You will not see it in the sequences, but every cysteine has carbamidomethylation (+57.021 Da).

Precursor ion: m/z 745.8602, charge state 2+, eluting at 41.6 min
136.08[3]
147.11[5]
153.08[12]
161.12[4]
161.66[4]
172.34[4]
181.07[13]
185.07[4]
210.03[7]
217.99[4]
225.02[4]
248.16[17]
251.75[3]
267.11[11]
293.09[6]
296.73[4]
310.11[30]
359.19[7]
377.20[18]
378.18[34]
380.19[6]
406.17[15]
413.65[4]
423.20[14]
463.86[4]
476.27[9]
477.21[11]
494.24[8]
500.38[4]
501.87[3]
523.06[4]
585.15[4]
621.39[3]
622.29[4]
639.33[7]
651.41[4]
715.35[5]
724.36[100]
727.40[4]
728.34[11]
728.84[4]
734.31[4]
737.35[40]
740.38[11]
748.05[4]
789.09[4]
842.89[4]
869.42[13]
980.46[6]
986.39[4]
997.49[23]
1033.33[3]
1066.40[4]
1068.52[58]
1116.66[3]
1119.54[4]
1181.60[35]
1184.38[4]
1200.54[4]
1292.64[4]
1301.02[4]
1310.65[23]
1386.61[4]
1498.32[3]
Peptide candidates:
1. (carb)-HEIAQETYVETK (probable)
PTMs: carbamylation on the N-terminus | Molecular formula: C64H99N17O24 | Error: +0.6 ppm | Intensity explained: 53% | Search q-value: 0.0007 | Organism: Dehalococcoides mccartyi | Neutral mass: 1489.706 Da | Order not fixed by the main ion series: none
Peak assignments:
mz,ion
1068.52,y9
737.35,prec-NH3 2+
1181.60,y10
310.11,b2
1310.65,y11
997.49,y8
377.20,y3
248.16,y2
423.20,b3
181.07,b1
869.42,y7
153.08,a1
740.38,y6
476.27,y4
494.24,b4
359.19,y3-H2O
639.33,y5
980.46,y8-NH3
147.11,y1
1292.64,y11-H2O
734.31,b6-NH3
136.08,immonium Y

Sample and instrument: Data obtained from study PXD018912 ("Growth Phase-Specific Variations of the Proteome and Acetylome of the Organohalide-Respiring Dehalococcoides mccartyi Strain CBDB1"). The specimen is from Dehalococcoides mccartyi CBDB1. The study examines how the proteome and the lysine acetylome of the organohalide-respiring bacterium Dehalococcoides mccartyi strain CBDB1 change across growth phases when it grows on 1,2,3-trichlorobenzene. Triplicate cultures were harvested in exponential and stationary phase. A second experiment also covered the inoculum and a control culture without electron acceptor, alongside transcript quantification of reductive dehalogenase genes. Experimental condition: strain: CBDB1; material: cells; medium: carbonate-buffered synthetic medium with acetate, hydrogen and 1,2,3-trichlorobenzene. Protein cleavage by trypsin.